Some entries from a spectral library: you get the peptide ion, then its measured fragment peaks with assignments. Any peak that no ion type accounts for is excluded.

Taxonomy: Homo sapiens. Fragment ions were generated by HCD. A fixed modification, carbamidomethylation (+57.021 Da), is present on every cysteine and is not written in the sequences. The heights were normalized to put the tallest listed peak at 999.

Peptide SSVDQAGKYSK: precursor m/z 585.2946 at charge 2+
129.066,106 internal-AG
129.102,640 y1-H2O
130.087,174 y1-NH3
136.076,130 Imm-Y
147.077,238 a2
147.113,343 y1
175.071,381 b2
186.124,89 internal-GK
215.104,96 internal-VD
234.145,219 y2
244.094,105 internal-DQ
256.129,380 b3-H2O
274.141,88 b3
389.167,183 b4
397.208,178 y3
448.730,113 y8(2+)
498.262,458 y9(2+)
541.778,192 y10(2+)
576.289,261 parent-H2O(2+)
582.327,342 y5
653.366,485 y6
763.411,87 y7-H2O
764.397,253 y7-NH3
781.423,250 y7
879.427,94 y8-NH3
896.448,999 y8
936.447,95 b9
995.522,251 y9
Match confidence: high, 99%

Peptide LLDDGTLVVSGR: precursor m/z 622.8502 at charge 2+
175.121,159 y1
199.183,881 a2
201.126,69 internal-LD-CO
227.178,202 b2
229.120,59 internal-LD
319.176,161 y3
342.205,88 b3
344.151,44 internal-LDD
418.246,298 y4
517.317,321 y5
630.399,328 y6
731.448,63 y7
788.470,382 y8
903.506,273 y9
1000.524,170 y10-H2O
1018.526,999 y10
Match confidence: high, 99%